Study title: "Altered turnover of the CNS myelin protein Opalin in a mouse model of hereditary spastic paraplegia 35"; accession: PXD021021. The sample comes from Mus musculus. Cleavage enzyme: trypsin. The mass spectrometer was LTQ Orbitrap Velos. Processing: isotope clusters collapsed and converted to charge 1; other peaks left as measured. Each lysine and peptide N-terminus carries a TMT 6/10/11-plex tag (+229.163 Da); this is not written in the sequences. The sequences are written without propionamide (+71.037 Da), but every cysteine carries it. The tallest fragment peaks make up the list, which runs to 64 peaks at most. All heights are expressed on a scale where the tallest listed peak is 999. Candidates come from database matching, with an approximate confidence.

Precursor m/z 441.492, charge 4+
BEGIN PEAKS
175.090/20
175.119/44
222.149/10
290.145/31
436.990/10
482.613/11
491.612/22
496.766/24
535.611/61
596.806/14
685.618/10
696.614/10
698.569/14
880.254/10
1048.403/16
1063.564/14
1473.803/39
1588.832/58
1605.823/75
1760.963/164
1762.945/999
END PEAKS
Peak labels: 175.119 (y1) | 222.149 (b2^2) | 290.145 (y2) | 436.990 (precursor-18^4) | 496.766 (y6^2) | 596.806 (y8^2) | 1063.564 (y7) | 1473.803 (b9) | 1588.832 (b10) | 1762.945 (precursor)
Shortlist:
  GRQEASEKEDR 0.90
Modified residues: only the fixed ones | Elemental formula: C66[13C]8H125N21[15N]2O26 | Intensity explained: 75% | Cleavages seen: 6 of 10 | Protein: Leucine-rich repeat-containing protein 47 (Lrrc47, Q505F5) | Organism: Mus musculus | Precursor neutral mass: 1761.939 Da | Order not fixed by the main ion series: G1-R2, S6-E9